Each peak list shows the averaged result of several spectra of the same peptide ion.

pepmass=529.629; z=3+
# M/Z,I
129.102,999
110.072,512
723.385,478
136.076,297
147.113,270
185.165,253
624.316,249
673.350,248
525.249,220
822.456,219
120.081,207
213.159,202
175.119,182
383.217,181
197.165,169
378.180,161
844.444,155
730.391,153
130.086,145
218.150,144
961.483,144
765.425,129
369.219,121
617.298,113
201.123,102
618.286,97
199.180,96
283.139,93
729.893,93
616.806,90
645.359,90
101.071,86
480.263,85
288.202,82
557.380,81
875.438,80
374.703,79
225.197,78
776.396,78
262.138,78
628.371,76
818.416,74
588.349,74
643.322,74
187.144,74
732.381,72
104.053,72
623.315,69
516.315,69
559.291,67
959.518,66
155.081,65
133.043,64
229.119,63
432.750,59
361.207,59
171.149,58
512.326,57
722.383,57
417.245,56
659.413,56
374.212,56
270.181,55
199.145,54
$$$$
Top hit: KILDASHVVVFC[Carbamidomethyl]AK
How sure: high
Modifications: carbamidomethylation on C12; Bonds covered: 12 of 13; Residues whose order the peaks leave open: A5-S6
Explained peaks: y1 = 147.113, y2 = 218.150, y3 = 378.180, y4 = 525.249, y5 = 624.316, y6 = 723.385, y7 = 822.456, y8 = 959.518, y8^2 = 480.263, y10^2 = 559.291, y11^2 = 616.806, y12^2 = 673.350, y13^2 = 729.893, b6 = 628.371, b7 = 765.425, b7^2 = 383.217, b8^2 = 432.750, y1-18 = 129.102, y1-17 = 130.086, y2-17 = 201.123, b7-18^2 = 374.212, b7-17^2 = 374.703, internal-VV-28 = 171.149, internal-VV = 199.145, internal-LD = 229.119, immonium H = 110.072, immonium F = 120.081, immonium C(cam) = 133.043, y11^2 isotope = 617.298, y13^2 isotope = 730.391

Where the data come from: Material from Escherichia coli was analysed. The data were collected using HCD fragmentation.